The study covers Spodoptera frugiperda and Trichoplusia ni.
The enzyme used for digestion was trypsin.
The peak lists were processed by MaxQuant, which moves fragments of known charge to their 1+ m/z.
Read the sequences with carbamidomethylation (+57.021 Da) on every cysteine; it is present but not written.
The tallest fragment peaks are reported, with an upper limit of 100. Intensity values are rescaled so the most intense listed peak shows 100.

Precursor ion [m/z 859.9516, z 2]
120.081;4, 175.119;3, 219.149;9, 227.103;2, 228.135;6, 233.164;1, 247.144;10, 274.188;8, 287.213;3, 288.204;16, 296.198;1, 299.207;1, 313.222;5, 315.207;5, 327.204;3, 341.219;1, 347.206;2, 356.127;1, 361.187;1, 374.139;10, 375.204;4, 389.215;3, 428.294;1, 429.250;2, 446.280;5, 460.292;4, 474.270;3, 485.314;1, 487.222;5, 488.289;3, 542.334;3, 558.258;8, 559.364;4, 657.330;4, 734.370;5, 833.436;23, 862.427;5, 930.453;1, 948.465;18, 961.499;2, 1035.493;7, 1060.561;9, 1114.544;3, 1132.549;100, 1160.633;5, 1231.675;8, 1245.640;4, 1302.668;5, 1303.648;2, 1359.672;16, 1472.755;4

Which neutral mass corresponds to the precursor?
By the relation M = (m/z − 1.00728) × 2, M is 1717.889 Da.

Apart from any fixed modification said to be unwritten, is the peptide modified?
Affirmative: deamidation on N9.

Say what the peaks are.
120.08: imm. F; 175.12: y1; 219.15: a2; 228.14: LGG internal; 247.14: b2; 288.20: y2; 341.22: LGGL internal; 375.20: FLGG internal; 446.28: a5; 474.27: b5; 558.26: y10-NH3++; 734.37: y6; 833.44: y7; 930.45: y8-H2O; 948.47: y8; 1035.49: y9; 1114.54: y10-H2O; 1132.55: y10; 1245.64: y11; 1302.67: y12; 1359.67: y13; 1472.76: y14

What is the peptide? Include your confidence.
VFLGGLPSN(deam)VTETDLR (99%)

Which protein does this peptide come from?
Heterogeneous nuclear ribonucleoprotein 27C isoform X1 (LOC118273972, A0A9R0EB21, Spodoptera frugiperda), residues 105 to 120; it is shared, with other genes numbering 2.